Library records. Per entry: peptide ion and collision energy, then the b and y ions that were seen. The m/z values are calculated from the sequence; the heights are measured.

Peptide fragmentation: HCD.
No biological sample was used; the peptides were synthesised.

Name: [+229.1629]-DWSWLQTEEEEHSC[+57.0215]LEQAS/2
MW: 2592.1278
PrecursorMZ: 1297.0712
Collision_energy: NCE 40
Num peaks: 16
106.050 2 y1
345.197 100 b1
531.276 41 b2
618.308 77 b3
804.388 83 b4
900.407 14 b12++
917.472 67 b5
943.923 13 b13++
1023.939 4 b14++
1045.530 52 b6
1145.002 3 b16++
1146.578 15 b7
1275.621 14 b8
1404.663 17 b9
1533.706 13 b10
1662.749 15 b11

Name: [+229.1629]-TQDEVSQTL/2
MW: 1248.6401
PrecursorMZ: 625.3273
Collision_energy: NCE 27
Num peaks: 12
132.102 7 y1
233.150 58 y2
331.218 1 b1
361.208 6 y3
448.240 5 y4
459.276 4 b2
574.303 11 b3
703.346 58 b4
802.414 100 b5
889.446 41 b6
1017.505 47 b7
1118.553 2 b8

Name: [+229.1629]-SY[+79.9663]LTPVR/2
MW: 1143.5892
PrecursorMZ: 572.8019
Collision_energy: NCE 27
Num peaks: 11
175.119 100 y1
274.187 3 y2
317.202 5 b1
371.240 56 y3
472.288 4 y4
560.232 3 b2
585.372 2 y5
673.316 8 b3
774.364 42 b4
828.402 4 y6
970.485 36 b6

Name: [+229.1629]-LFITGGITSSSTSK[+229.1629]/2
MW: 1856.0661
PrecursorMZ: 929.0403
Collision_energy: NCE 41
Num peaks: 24
343.254 100 b1
376.276 37 y1
463.308 25 y2
490.323 97 b2
564.355 15 y3
603.407 34 b3
651.387 14 y4
704.454 15 b4
738.419 13 y5
761.476 11 b5
818.497 26 b6
825.452 18 y6
926.499 18 y7
931.581 9 b7
1032.629 5 b8
1039.583 3 y8
1096.605 5 y9
1119.661 2 b9
1153.626 10 y10
1206.693 1 b10
1254.674 12 y11
1293.725 1 b11
1367.758 4 y12
1514.826 3 y13

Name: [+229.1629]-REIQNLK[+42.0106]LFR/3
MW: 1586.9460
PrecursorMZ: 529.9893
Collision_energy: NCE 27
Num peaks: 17
175.119 72 y1
258.161 30 b2++
314.703 13 b3++
322.187 20 y2
359.734 9 y5++
378.732 20 b4++
435.271 39 y3
435.753 43 b5++
492.295 50 b6++
515.314 15 b2
577.348 97 b7++
605.377 62 y4
633.890 100 b8++
707.424 77 b9++
718.461 27 y5
832.504 31 y6
1073.647 10 y8

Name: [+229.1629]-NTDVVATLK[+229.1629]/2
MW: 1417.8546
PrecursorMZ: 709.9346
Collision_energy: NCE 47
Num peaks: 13
344.213 20 b1
376.276 21 y1
445.261 7 b2
489.360 7 y2
560.288 100 b3
590.407 7 y3
659.356 27 b4
661.445 7 y4
758.425 15 b5
760.513 3 y5
829.462 7 b6
859.581 1 y6
930.509 1 b7

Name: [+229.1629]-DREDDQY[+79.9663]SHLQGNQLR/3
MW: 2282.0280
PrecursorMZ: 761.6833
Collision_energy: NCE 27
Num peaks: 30
175.119 17 y1
288.203 4 y2
315.674 4 b3++
345.197 12 b1
373.188 46 b4++
430.701 100 b5++
483.267 8 y8++
494.730 12 b6++
526.783 5 y9++
530.305 2 y4
587.326 19 y5
616.245 14 b7++
648.298 2 y10++
659.761 11 b8++
712.328 18 y11++
715.385 27 y6
728.291 35 b9++
745.368 13 b4
769.841 22 y12++
784.833 30 b10++
827.354 4 y13++
828.469 17 y7
848.862 17 b11++
860.395 13 b5
965.528 4 y8
969.926 10 y15++
1052.560 4 y9
1054.965 7 b15++
1423.648 8 y11
1538.675 4 y12

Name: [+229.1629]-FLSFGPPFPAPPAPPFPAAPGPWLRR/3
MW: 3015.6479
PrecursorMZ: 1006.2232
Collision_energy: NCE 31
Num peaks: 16
175.119 20 y1
377.239 40 b1
490.323 40 b2
560.822 20 y10++
577.355 20 b3
724.423 40 b4
731.409 80 y13++
781.445 60 b5
863.981 100 y16++
948.026 40 y18++
1118.613 20 y21++
1122.619 60 b8
1147.123 20 y22++
1264.173 20 y24++
1290.708 60 b10
1320.716 20 y25++

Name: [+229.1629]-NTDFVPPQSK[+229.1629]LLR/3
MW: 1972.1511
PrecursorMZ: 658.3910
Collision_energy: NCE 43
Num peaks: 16
175.119 20 y1
288.203 2 y2
344.213 11 b1
401.287 2 y3
445.261 7 b2
487.321 2 y6++
535.848 5 y7++
560.288 100 b3
584.374 6 y8++
707.356 27 b4
806.425 9 b5
845.577 2 y5
973.636 2 y6
1070.688 8 y7
1167.741 16 y8
1266.810 2 y9